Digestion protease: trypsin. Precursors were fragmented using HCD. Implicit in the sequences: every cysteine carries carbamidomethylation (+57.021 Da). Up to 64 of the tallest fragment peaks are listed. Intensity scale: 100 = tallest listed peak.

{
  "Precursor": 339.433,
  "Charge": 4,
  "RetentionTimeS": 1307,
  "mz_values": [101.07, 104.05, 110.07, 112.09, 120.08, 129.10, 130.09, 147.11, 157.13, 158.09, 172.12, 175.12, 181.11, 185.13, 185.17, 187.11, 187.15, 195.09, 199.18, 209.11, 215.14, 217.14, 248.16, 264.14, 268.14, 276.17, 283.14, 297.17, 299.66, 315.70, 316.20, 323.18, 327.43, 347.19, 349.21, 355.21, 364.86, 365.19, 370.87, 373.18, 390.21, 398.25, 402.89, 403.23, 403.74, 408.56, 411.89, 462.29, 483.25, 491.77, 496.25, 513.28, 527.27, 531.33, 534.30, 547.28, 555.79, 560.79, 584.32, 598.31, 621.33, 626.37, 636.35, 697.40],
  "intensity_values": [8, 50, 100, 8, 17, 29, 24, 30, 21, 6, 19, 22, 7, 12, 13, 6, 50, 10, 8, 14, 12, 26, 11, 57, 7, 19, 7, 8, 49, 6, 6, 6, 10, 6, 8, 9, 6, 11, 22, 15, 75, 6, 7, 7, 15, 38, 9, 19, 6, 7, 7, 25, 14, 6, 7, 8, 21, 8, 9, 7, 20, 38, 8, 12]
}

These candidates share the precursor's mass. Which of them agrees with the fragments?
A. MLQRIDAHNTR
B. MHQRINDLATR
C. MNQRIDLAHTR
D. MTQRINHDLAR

The answer is A.

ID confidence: high, 99%
Fragment matches:
m/z 110.07: immonium H
m/z 390.21: y3
m/z 264.14: y4(2+)
m/z 104.05: immonium M
m/z 299.66: y5(2+)
m/z 408.56: y10(3+)
m/z 217.14: a2
m/z 513.28: int QRID
m/z 175.12: y1
m/z 370.87: y9(3+)
m/z 555.79: y9(2+)
m/z 276.17: y2
m/z 373.18: y3-NH3
m/z 209.11: int AH
m/z 527.27: y4
m/z 547.28: y9-NH3(2+)
m/z 101.07: immonium Q
m/z 112.09: immonium R-NH3
m/z 181.11: int AH-CO
m/z 598.31: y5
m/z 491.77: y8(2+)
m/z 483.25: b8(2+)
m/z 158.09: y1-NH3
m/z 398.25: int LQR